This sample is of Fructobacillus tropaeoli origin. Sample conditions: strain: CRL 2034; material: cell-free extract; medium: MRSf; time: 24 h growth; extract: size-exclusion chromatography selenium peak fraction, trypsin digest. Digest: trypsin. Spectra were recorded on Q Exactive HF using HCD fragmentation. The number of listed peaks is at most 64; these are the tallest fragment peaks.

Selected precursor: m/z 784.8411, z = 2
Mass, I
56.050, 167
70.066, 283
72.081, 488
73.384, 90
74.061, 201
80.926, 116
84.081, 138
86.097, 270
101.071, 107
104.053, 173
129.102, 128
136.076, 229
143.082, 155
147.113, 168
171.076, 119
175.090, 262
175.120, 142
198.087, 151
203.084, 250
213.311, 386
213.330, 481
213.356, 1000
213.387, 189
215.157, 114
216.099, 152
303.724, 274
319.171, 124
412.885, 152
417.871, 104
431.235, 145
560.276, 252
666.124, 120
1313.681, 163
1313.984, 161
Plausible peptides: {"MASSDWM[+15.9949]AIEQQR": 0.90}
Chemical formula: C64H101N19O23S2
Calculated monoisotopic mass: 1567.6759 Da
Matched intensity: 21%
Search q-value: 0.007
Source protein: Peptide chain release factor 3 (prfC, A0A3F3HHJ4)
Protein's organism: Fructobacillus tropaeoli
Measured neutral mass: 1567.668 Da
Fragment matches: 175.12 = y1, 431.24 = y3, 560.28 = y4, 203.08 = b2, 175.09 = a2, 86.10 = immonium L/I, 101.07 = immonium Q, 104.05 = immonium M